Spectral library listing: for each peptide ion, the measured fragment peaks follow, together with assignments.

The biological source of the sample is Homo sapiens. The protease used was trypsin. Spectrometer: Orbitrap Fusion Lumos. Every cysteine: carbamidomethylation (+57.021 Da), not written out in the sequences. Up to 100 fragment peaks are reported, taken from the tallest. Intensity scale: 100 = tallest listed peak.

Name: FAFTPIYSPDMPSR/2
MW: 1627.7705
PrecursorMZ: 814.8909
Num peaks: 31
176.106 9
177.329 8
183.148 18
191.117 16 a2+
198.276 9
201.123 9
206.118 9
216.667 8
219.112 23 b2+
221.128 13 int FT-CO
243.107 11
244.165 13
249.124 12 int FT
330.164 23
366.183 13 b3+
490.245 34 y4+
513.276 11
683.370 11
691.857 16
702.317 11 y6+
704.371 31
716.831 11
757.430 14
789.352 16 y7+
851.435 24
952.421 34 y8+
953.444 13
1012.506 10
1060.542 12
1065.506 14 y9+
1162.553 100 y10+
Match confidence: 0.99